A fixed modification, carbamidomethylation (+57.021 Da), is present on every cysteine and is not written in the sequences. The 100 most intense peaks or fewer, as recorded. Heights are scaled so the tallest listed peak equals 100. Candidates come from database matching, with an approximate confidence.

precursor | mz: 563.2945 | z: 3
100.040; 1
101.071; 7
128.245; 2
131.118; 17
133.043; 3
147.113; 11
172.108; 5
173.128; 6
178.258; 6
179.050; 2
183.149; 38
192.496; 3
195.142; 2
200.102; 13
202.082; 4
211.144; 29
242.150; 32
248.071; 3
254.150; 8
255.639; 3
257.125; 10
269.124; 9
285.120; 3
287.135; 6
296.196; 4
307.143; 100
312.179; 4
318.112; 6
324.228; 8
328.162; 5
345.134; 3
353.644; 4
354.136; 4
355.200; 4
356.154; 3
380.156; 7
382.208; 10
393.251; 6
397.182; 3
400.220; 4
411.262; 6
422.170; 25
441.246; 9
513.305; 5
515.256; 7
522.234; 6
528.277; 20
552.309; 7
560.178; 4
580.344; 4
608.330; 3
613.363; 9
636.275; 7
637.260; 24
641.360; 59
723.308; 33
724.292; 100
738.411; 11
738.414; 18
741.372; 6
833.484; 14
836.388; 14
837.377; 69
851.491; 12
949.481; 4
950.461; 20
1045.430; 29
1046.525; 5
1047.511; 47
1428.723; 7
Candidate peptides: {"LQQASLPLLSNTN[Deamidated]CK": 0.80, "LQQASLPLLSN[Deamidated]TNCK": 0.20}
The fragments leave the site open.
Measured neutral mass: 1686.862 Da
Fragment ions for the leading candidate:
m/z 147.11: y1
m/z 307.14: y2
m/z 422.17: y3
m/z 637.26: y5
m/z 724.29: y6
m/z 837.38: y7
m/z 950.46: y8
m/z 1047.51: y9
m/z 242.15: b2
m/z 441.25: b4
m/z 528.28: b5
m/z 641.36: b6
m/z 738.41: b7
m/z 851.49: b8
m/z 353.64: y6-H2O^2
m/z 354.14: y6-NH3^2
m/z 515.26: y9-H2O^2
m/z 1428.72: y13-H2O
m/z 833.48: b8-H2O
m/z 613.36: a6
m/z 172.11: internal QA-CO
m/z 183.15: internal LP-CO
m/z 200.10: internal QA
m/z 202.08: internal SN
m/z 211.14: internal LP
m/z 257.13: internal QQ
m/z 269.12: internal QAS-H2O
m/z 287.14: internal QAS
m/z 324.23: internal LPL
m/z 328.16: internal QQA
m/z 400.22: internal QASL
m/z 411.26: internal SLPL
m/z 101.07: immonium Q
m/z 133.04: immonium C(cam)

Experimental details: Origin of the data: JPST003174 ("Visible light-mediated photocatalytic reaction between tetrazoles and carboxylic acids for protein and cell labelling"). Sample conditions: material: chymotrypsinogen protein. Proteins were digested with trypsin. The fragmentation method was HCD.